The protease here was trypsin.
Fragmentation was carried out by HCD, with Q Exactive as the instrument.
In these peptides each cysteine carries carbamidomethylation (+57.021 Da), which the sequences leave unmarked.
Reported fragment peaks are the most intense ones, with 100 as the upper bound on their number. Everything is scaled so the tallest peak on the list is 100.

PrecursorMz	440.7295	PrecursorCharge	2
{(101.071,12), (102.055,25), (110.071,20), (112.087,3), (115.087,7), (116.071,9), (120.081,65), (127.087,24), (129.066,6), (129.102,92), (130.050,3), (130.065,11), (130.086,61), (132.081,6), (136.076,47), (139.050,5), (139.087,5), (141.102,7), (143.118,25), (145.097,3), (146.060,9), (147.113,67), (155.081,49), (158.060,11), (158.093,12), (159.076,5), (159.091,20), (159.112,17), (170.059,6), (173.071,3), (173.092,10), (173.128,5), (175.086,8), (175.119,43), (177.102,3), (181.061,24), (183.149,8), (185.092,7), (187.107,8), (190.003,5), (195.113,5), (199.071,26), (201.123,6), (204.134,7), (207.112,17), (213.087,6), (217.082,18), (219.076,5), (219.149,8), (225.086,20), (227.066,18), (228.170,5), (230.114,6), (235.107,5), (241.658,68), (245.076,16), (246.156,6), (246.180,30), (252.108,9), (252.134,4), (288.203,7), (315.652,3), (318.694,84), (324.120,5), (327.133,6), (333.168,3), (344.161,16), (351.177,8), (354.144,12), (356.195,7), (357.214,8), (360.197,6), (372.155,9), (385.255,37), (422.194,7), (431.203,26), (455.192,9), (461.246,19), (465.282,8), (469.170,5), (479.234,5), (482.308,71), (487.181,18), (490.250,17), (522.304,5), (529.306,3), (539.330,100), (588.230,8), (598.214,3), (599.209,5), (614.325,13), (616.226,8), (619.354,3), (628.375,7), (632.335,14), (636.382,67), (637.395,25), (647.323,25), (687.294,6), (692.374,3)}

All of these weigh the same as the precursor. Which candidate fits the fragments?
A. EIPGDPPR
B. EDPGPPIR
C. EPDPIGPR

Option B, EDPGPPIR. b and y ion matches: 1 for A, 9 for B and 2 for C.

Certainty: 0.99
Fragment annotation:
175.119 y1
288.203 y2
385.255 y3
482.308 y4
241.658 y4^2
539.330 y5
636.382 y6
318.694 y6^2
245.076 b2
158.093 y1-NH3
465.282 y4-NH3
522.304 y5-NH3
619.354 y6-NH3
227.066 b2-H2O
324.120 b3-H2O
102.055 a1
217.082 a2
252.134 int PGP
112.087 imm. R-NH3